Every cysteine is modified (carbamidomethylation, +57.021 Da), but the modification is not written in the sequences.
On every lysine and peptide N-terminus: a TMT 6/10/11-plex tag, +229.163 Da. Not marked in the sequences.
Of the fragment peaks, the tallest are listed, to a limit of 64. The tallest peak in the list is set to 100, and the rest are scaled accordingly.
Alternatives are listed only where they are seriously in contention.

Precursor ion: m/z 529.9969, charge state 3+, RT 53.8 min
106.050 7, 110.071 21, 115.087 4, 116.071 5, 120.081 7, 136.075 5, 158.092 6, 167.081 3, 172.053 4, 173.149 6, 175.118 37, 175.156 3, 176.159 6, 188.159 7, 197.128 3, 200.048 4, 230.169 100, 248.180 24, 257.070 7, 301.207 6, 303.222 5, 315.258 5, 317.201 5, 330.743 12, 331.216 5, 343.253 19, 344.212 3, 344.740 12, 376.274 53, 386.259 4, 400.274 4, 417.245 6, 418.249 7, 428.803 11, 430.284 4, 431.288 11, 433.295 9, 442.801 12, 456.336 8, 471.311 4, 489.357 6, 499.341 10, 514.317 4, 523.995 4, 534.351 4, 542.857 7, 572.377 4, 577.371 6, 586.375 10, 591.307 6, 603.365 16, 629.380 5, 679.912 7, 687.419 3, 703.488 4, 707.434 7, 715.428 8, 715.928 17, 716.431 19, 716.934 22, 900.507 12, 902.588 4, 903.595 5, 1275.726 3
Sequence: TKPVLSSLER [0.99]
Modified residues: only the fixed ones
Elemental formula: C65[13C]8H128N16[15N]2O20
Calculated monoisotopic mass: 1586.9761 Da
Matched intensity: 39%
Bond coverage: 7 of 9
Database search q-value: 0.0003
Protein match: Mediator of RNA polymerase II transcription subunit 12 (Med12, A2AGH6)
Position in protein: 1414-1423
Organism: Mus musculus
Precursor neutral mass: 1586.969 Da
Order taken from the database: P3-V4, L8-E9
Labelled peaks:
y1-NH3 158.092
y1 175.118
intact tag 230.169
a1 303.222
b1 331.216
b2^2 344.740
y3 417.245
b4^2 442.801
b5^2 499.341
p-H2O^3 523.995
b6-NH3^2 534.351
b6^2 542.857
b7-H2O^2 577.371
b7^2 586.375
y5 591.307
y9^2 629.380
b9^2 707.434
y8 900.507

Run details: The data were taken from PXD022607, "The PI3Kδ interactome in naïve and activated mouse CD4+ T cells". The sample comes from Mus musculus. Recorded for this sample: material: CD4+ T cell blasts; extract: streptavidin affinity purification; mixed: p110δ-AviTag vs control pull-down, unstimulated vs TCR-stimulated. The protease used was trypsin. For these measurements the instrument was Q Exactive Plus and fragmentation was done by HCD.